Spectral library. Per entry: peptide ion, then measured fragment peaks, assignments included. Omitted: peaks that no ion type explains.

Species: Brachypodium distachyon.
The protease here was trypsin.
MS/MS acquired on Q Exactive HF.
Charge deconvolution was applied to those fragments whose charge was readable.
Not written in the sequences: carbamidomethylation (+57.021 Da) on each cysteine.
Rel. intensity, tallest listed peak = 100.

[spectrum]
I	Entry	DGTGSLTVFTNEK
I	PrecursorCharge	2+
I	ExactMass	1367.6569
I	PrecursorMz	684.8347
- 120.081; 13.1 [immonium F]
- 129.102; 13.4 [y1-H2O]
- 145.061; 9.2 [a2]
- 147.113; 11.3 [y1]
- 159.077; 9.2 [internal GT]
- 173.055; 14.6 [b2]
- 173.128; 5.6 [internal SL-CO]
- 201.123; 4.8 [internal SL]
- 246.108; 12.1 [a3]
- 256.093; 15.9 [b3-H2O]
- 274.103; 18.2 [b3]
- 276.157; 6.9 [y2]
- 313.114; 16.8 [b4-H2O]
- 373.174; 12.1 [y3-NH3]
- 390.198; 24.0 [y3]
- 400.145; 23.2 [b5-H2O]
- 418.158; 5.0 [b5]
- 474.217; 4.9 [y4-NH3]
- 491.246; 41.0 [y4]
- 513.227; 11.8 [b6-H2O]
- 614.279; 5.0 [b7-H2O]
- 638.314; 79.1 [y5]
- 737.381; 43.7 [y6]
- 838.429; 100.0 [y7]
- 951.515; 35.3 [y8]
- 1038.544; 25.8 [y9]
- 1077.559; 4.7 [y10-H2O]
- 1095.567; 36.6 [y10]
Probability correct: 99%

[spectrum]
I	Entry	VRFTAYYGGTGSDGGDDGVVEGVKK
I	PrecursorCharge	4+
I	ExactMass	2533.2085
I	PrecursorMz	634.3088
- 120.081; 4.6 [b2-NH3++]
- 129.102; 17.8 [y1-H2O]
- 130.087; 12.9 [y1-NH3]
- 136.076; 77.2 [immonium Y]
- 147.113; 34.3 [y1]
- 198.088; 6.8 [internal GGT-H2O]
- 216.098; 100.0 [internal GGT]
- 275.208; 4.4 [y2]
- 431.299; 8.5 [y4]
- 560.341; 10.8 [y5]
- 575.331; 20.4 [b5]
- 659.406; 13.0 [y6]
- 709.842; 5.1 [y15++]
- 710.399; 13.3 [a6]
- 738.395; 50.2 [b6]
- 815.496; 5.4 [y8]
- 901.453; 8.8 [b7]
- 958.470; 4.3 [b8]
- 1015.503; 3.9 [b9]
Probability correct: 99%

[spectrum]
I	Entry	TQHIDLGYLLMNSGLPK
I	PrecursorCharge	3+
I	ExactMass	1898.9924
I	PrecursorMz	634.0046
- 110.072; 7.8 [immonium H]
- 129.102; 17.6 [y1-H2O]
- 130.086; 2.7 [y1-NH3]
- 136.076; 65.9 [immonium Y]
- 143.118; 3.4 [internal LG-CO]
- 147.113; 15.7 [y1]
- 171.113; 8.4 [internal LG]
- 193.097; 3.4 [internal GY-CO]
- 199.180; 8.9 [internal LL-CO]
- 202.082; 8.0 [internal NS]
- 217.137; 8.0 [internal LM-CO]
- 221.092; 2.9 [internal GY]
- 226.155; 13.9 [y2-H2O]
- 227.175; 3.6 [internal LL]
- 244.166; 100.0 [y2]
- 245.132; 3.9 [internal LM]
- 246.091; 3.3 [internal MN]
- 258.145; 2.7 [internal SGL]
- 259.104; 9.8 [internal NSG]
- 334.175; 3.1 [internal LGY]
- 357.249; 3.9 [y3]
- 366.177; 5.5 [internal HID]
- 367.172; 18.3 [b3]
- 372.187; 7.5 [internal NSGL]
- 414.270; 7.1 [y4]
- 480.257; 8.4 [b4]
- 501.304; 14.0 [y5]
- 577.271; 4.3 [b5-H2O]
- 588.314; 2.7 [y11-NH3++]
- 595.286; 11.5 [b5]
- 598.319; 3.5 [y6-NH3]
- 615.346; 41.8 [y6]
- 680.371; 2.9 [a6]
- 708.366; 15.0 [b6]
- 729.361; 4.9 [y7-NH3]
- 746.385; 89.8 [y7]
- 765.390; 40.6 [b7]
- 859.470; 55.8 [y8]
- 900.455; 18.9 [a8]
- 928.452; 81.3 [b8]
- 972.549; 8.1 [y9]
- 1013.538; 4.6 [a9]
- 1041.538; 34.1 [b9]
- 1154.623; 6.9 [b10]
Probability correct: 99%

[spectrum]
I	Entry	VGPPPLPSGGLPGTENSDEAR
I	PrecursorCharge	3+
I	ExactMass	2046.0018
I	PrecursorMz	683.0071
- 127.087; 3.4 [internal GP-CO]
- 129.103; 10.2 [a2]
- 155.081; 5.3 [internal GP]
- 157.097; 2.1 [b2]
- 175.119; 7.2 [y1]
- 195.113; 2.2 [internal PP]
- 228.135; 10.2 [internal GGL]
- 246.156; 8.4 [y2]
- 254.150; 2.9 [b3]
- 299.136; 4.0 [internal PSGG]
- 308.195; 6.7 [internal PPL]
- 351.202; 3.3 [b4]
- 375.199; 6.7 [y3]
- 405.249; 10.0 [internal PPPL]
- 412.221; 3.7 [internal PSGGL]
- 561.342; 4.2 [b6]
- 691.297; 7.6 [y6]
- 734.840; 2.1 [y15-H2O++]
- 859.466; 7.2 [b10]
- 888.425; 10.2 [y18-H2O++]
- 903.381; 4.8 [y8-H2O]
- 960.401; 11.9 [y9-H2O]
- 972.547; 3.9 [b11]
- 1057.455; 100.0 [y10-H2O]
- 1075.456; 5.5 [y10]
- 1468.661; 1.8 [y15-H2O]
Probability correct: 99%